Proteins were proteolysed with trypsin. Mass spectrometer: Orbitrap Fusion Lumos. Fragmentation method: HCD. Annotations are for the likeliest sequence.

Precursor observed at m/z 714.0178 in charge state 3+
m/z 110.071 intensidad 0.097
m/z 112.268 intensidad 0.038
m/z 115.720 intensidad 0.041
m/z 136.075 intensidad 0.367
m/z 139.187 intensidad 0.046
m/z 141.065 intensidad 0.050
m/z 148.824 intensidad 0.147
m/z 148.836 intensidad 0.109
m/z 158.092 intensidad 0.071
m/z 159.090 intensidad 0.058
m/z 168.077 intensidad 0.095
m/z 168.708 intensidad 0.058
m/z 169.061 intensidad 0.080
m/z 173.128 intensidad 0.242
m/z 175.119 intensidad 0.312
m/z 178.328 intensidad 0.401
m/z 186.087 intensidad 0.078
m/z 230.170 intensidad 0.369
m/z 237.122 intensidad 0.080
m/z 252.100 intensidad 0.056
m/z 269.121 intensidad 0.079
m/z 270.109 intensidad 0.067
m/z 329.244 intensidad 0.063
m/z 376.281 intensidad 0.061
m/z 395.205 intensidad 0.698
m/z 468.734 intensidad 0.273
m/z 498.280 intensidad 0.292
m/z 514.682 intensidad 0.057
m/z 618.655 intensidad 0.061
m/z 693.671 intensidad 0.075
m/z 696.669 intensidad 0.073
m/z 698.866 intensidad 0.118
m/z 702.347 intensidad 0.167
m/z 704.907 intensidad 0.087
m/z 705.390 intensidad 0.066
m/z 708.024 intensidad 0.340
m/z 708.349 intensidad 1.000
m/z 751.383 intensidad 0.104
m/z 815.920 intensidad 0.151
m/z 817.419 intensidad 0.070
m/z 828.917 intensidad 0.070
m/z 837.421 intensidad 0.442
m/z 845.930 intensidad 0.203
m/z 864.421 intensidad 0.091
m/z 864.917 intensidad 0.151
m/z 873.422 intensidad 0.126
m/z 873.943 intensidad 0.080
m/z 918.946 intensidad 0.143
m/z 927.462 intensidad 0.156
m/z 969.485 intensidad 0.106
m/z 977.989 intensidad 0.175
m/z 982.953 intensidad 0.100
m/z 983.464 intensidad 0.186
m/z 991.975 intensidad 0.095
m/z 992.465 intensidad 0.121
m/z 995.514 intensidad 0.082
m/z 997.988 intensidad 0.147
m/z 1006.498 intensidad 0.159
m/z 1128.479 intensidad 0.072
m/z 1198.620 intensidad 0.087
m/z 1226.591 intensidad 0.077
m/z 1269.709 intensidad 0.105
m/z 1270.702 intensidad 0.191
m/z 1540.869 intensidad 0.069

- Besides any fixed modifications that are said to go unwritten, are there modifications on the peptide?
  Yes. Reportable: a TMT 6/10/11-plex tag on K12.

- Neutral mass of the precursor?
  The calculation (m/z − 1.00728) × 3 returns 2139.032 Da.

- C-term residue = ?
  R, arginine.

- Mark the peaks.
  175.119 (y1), 395.205 (y3), 498.280 (y6(2+)), 817.419 (y11(2+)), 845.930 (y12(2+)), 927.462 (y13(2+)), 977.989 (y14(2+)), 1006.498 (y15(2+)), 186.087 (b2), 815.920 (b12(2+)), 873.422 (b13(2+)), 983.464 (b15(2+)), 698.866 (y9-NH3(2+)), 837.421 (y12-NH3(2+)), 918.946 (y13-NH3(2+)), 997.988 (y15-NH3(2+)), 168.077 (b2-H2O), 169.061 (b2-NH3), 270.109 (b3-NH3), 1128.479 (b10-NH3), 864.421 (b13-H2O(2+)), 864.917 (b13-NH3(2+)), 158.092 (a2), 708.349 (p-NH3(3+)), 136.075 (imm. Y), 230.170 (tag ion)

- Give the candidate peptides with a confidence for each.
  QGTYGGYFRDQK[+229.1629]DGYR
Confidence: near certain, 99%

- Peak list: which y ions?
  y1, y3, y6, y11, y12, y13, y14 and y15.

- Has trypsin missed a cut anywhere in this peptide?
  2, on the C-terminal side of R9 and K12.